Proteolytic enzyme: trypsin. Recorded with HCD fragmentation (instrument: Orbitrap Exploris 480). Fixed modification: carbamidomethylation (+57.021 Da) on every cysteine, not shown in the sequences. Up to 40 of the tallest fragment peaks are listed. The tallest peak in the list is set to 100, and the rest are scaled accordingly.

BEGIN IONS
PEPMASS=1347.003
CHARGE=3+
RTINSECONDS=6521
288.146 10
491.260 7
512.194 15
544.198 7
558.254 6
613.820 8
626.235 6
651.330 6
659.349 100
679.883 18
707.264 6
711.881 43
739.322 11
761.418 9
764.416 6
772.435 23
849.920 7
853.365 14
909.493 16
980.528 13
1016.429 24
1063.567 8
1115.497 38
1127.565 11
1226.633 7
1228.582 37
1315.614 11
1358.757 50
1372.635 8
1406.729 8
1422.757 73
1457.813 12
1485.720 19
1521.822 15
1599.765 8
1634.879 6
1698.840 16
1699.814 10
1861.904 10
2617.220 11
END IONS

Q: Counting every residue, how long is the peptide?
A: It contains 37 residues.

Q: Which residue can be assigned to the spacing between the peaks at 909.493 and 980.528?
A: The gap equals 71.035 and corresponds to alanine (A), which has a residue mass of 71.037.

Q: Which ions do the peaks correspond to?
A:
- 491.260: y5
- 659.349: y7 +PA
- 772.435: y8 +L
- 909.493: y9 +H
- 980.528: y10 +A
- 1127.565: y11 +M[Oxidation]
- 1226.633: y12 +V
- 613.820: y12++
- 1422.757: y14 +PV
- 711.881: y14++
- 1521.822: y15 +V
- 761.418: y15++
- 512.194: b4
- 626.235: b5 +N
- 739.322: b6 +L
- 853.365: b7 +N
- 1016.429: b8 +Y
- 1115.497: b9 +V
- 558.254: b9++
- 1228.582: b10 +I
- 1315.614: b11 +S
- 1372.635: b12 +G
- 1485.720: b13 +I
- 1599.765: b14 +N
- 1698.840: b15 +V
- 849.920: b15++
- 1861.904: b16 +Y
- 1063.567: y11-CH4SO
- 1358.757: y14-CH4SO
- 679.883: y14-CH4SO++
- 651.330: PVVM[Oxidation]AH internal

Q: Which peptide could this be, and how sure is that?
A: HVCN[Deamidated]NLNYVISGINVYNQDADIVPVVM[Oxidation]AHLPAGTSAR 90%